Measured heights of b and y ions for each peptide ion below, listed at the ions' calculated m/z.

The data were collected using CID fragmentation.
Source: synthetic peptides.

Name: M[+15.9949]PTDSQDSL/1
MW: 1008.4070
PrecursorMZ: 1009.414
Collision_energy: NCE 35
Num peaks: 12
334.161 28 y3
346.143 36 b3
461.170 250 b4
462.219 84 y4
548.202 234 b5
549.251 348 y5
664.278 242 y6
676.261 456 b6
765.326 359 y7
791.288 999 b7
862.379 113 y8
878.320 510 b8

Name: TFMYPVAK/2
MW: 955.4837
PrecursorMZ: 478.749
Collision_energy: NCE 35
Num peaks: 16
147.113 2 y1
218.150 3 y2
249.123 302 b2
289.171 1 y5++
317.218 1 y3
354.691 13 y6++
380.164 52 b3
414.271 43 y4
428.225 37 y7++
543.227 16 b4
577.334 178 y5
640.280 1 b5
708.375 999 y6
739.348 6 b6
810.385 11 b7
855.443 11 y7

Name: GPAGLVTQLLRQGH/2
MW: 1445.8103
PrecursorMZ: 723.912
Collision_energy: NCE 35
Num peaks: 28
213.098 39 y2
226.119 26 b3
283.140 27 b4
341.157 149 y3
396.224 219 b5
426.246 17 y7++
495.293 312 b6
497.258 933 y4
526.304 104 y9++
553.838 38 b11++
582.846 62 y10++
596.340 97 b7
610.342 566 y5
611.357 625 y11++
617.867 98 b12++
646.378 209 b13++
646.875 209 y12++
837.483 159 b9
851.485 302 y7
950.567 332 b10
952.532 999 y8
1051.601 553 y9
1106.668 639 b11
1164.685 37 y10
1221.706 54 y11
1234.727 279 b12
1291.748 698 b13
1292.743 463 y12

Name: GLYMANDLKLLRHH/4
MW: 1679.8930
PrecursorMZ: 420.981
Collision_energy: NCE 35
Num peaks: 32
147.071 1 y2++
156.077 4 y1
171.113 32 b2
188.112 1 y4+++
225.122 1 y3++
293.136 1 y2
306.199 9 y7+++
334.176 13 b3
338.206 1 y5++
344.542 1 y8+++
382.556 5 y9+++
402.254 11 y6++
449.237 2 y3
449.915 146 y11+++
458.796 3 y7++
463.595 1 b12+++
465.217 2 b4
503.755 6 b9++
504.270 999 y12+++
509.282 7 b13+++
516.309 1 y8++
536.254 3 b5
560.297 1 b10++
562.321 1 y4
573.331 4 y9++
608.849 38 y10++
616.839 1 b11++
650.297 1 b6
674.369 3 y11++
675.405 1 y5
763.419 1 b13++
765.324 1 b7

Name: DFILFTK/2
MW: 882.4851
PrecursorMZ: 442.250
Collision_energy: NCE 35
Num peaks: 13
147.113 16 y1
248.160 68 y2
263.103 378 b2
311.202 13 y5++
376.187 245 b3
384.736 18 y6++
395.229 288 y3
489.271 96 b4
508.313 697 y4
621.397 999 y5
636.339 54 b5
737.387 31 b6
768.465 13 y6

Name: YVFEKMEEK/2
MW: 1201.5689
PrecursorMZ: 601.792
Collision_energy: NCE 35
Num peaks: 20
263.139 169 b2
276.155 145 y2
332.670 3 y5++
334.176 2 b5++
397.192 6 y6++
405.198 41 y3
410.207 58 b3
470.726 808 y7++
520.260 182 y8++
528.739 6 b8++
536.238 160 y4
539.250 61 b4
664.333 213 y5
667.345 27 b5
793.376 207 y6
798.385 41 b6
927.428 330 b7
940.444 999 y7
1039.513 26 y8
1056.471 97 b8

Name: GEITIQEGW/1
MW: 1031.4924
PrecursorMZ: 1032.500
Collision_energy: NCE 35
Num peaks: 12
300.155 24 b3
391.161 37 y3
401.203 70 b4
514.287 189 b5
519.220 833 y4
632.304 213 y5
642.346 293 b6
733.352 301 y6
771.388 999 b7
828.410 966 b8
846.436 315 y7
975.478 4 y8

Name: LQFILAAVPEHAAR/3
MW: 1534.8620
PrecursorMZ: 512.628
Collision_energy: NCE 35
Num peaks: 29
159.100 1 y3++
175.119 6 y1
242.150 128 b2
246.156 4 y2
292.151 3 y5++
317.193 8 y3
340.677 90 y6++
389.218 54 b3
390.212 53 y7++
425.730 27 y8++
454.252 12 y4
461.249 76 y9++
502.302 42 b4
574.333 124 y11++
583.295 8 y5
610.345 9 b11++
615.386 41 b5
645.864 9 b12++
647.867 999 y12++
680.347 132 y6
681.382 57 b13++
686.424 10 b6
711.896 38 y13++
757.461 32 b7
779.416 16 y7
850.453 12 y8
856.529 12 b8
921.490 3 y9
1034.574 2 y10

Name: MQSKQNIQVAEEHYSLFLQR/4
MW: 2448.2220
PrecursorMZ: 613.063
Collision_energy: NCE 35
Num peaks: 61
175.119 1 y1
238.120 1 b4++
260.106 98 b2
282.169 11 y4++
302.150 1 b5++
303.178 16 y2
338.711 2 y5++
347.138 17 b3
355.194 1 y8+++
359.171 22 b6++
382.227 2 y6++
398.208 14 y9+++
415.713 88 b7++
416.262 73 y3
441.223 4 y10+++
463.758 20 y7++
464.902 7 y11+++
475.233 13 b4
479.742 74 b8++
497.925 21 y12+++
508.581 46 b13+++
529.277 75 b9++
532.288 20 y8++
540.611 20 y13+++
563.330 108 y4
578.305 51 y14+++
591.946 34 b15+++
596.809 132 y9++
603.292 17 b5
629.316 10 b11++
661.330 60 y10++
676.414 27 y5
678.663 7 b17+++
696.849 478 y11++
701.704 68 y17+++
716.358 3 b18+++
717.335 65 b6
730.715 999 y18+++
746.383 602 y12++
759.044 1 b19+++
762.367 39 b13++
763.446 88 y6
810.412 538 y13++
830.419 47 b7
887.415 10 b15++
923.976 6 y15++
926.509 45 y7
943.957 38 b16++
958.477 11 b8
1017.491 16 b17++
1052.053 2 y17++
1057.546 2 b9
1063.568 8 y8
1074.033 1 b18++
1128.583 1 b10
1192.611 2 y9
1257.626 1 b11
1321.654 1 y10
1386.668 1 b12
1392.691 2 y11
1491.759 1 y12

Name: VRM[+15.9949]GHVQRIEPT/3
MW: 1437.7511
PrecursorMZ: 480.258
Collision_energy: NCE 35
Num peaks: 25
202.110 1 b3++
217.118 190 y2
256.177 6 b2
299.150 132 b5++
308.177 1 y5++
346.161 5 y3
348.684 54 b6++
372.206 3 y6++
403.212 10 b3
412.713 64 b7++
421.740 74 y7++
459.245 999 y4
490.764 50 b8++
518.780 5 y9++
547.306 72 b9++
592.298 13 y10++
597.293 166 b5
611.827 534 b10++
615.346 31 y5
660.354 19 b11++
670.349 15 y11++
696.361 7 b6
743.405 136 y6
824.420 4 b7
842.473 65 y7

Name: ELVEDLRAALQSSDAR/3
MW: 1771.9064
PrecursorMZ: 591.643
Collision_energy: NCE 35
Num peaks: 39
175.119 28 y1
181.095 3 y3++
224.611 1 y4++
243.134 76 b2
246.156 128 y2
268.127 24 y5++
332.156 203 y6++
342.202 64 b3
361.183 362 y3
388.698 163 y7++
424.217 39 y8++
428.232 30 b7++
448.215 397 y4
459.736 91 y9++
471.245 54 b4
499.269 263 b9++
535.247 999 y5
537.786 158 y10++
555.811 174 b10++
586.272 53 b5
594.328 2 y11++
619.841 206 b11++
651.842 383 y12++
663.306 927 y6
663.357 927 b12++
699.356 83 b6
706.873 150 b13++
716.363 945 y13++
764.386 75 b14++
765.897 533 y14++
776.390 326 y7
822.439 54 y15++
847.427 22 y8
855.457 10 b7
918.464 45 y9
926.494 12 b8
997.531 83 b9
1110.615 40 b10
1187.649 3 y11

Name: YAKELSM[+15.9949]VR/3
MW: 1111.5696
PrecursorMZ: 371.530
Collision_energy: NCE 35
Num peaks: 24
175.119 39 y1
182.105 3 b3++
211.115 26 y3++
235.108 164 b2
246.626 9 b4++
254.631 144 y4++
274.187 170 y2
303.168 65 b5++
311.173 30 y5++
346.684 102 b6++
363.203 12 b3
375.694 1 y6++
420.202 26 b7++
421.223 231 y3
439.742 965 y7++
469.736 4 b8++
475.260 999 y8++
492.245 42 b4
508.255 185 y4
605.329 52 b5
621.339 20 y5
692.361 13 b6
750.381 53 y6
839.397 4 b7

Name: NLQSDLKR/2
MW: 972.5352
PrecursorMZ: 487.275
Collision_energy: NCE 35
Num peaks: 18
175.119 91 y1
228.134 176 b2
266.166 1 y4++
303.214 47 y2
309.682 3 y5++
356.193 195 b3
373.711 246 y6++
400.219 8 b7++
416.298 154 y3
430.253 388 y7++
443.225 36 b4
531.325 134 y4
558.252 54 b5
618.357 744 y5
671.336 33 b6
746.416 999 y6
799.431 14 b7
859.500 6 y7

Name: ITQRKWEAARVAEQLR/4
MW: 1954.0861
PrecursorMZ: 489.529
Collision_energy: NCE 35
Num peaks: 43
175.119 89 y1
208.634 11 y3++
215.139 231 b2
250.153 15 b4++
273.156 12 y4++
288.203 56 y2
291.175 18 y7+++
314.200 82 b5++
314.843 26 b7+++
314.854 26 y8+++
338.522 15 b8+++
338.533 15 y9+++
343.198 15 b3
358.208 13 y6++
362.201 6 b9+++
407.240 653 b6++
416.262 282 y3
436.259 451 y7++
443.574 421 y11+++
447.258 37 b11+++
470.937 226 b12+++
471.761 446 b7++
471.778 446 y8++
499.299 78 b4
507.280 48 b8++
538.306 518 y13+++
542.799 42 b9++
545.304 142 y4
556.637 287 b14+++
594.332 191 b15+++
620.849 17 b10++
627.394 999 b5
664.857 897 y11++
670.383 37 b11++
705.902 34 b12++
715.410 144 y6
728.905 246 y12++
770.423 49 b13++
813.473 23 b6
834.452 297 b14++
871.511 2 y7
890.995 7 b15++
942.548 5 y8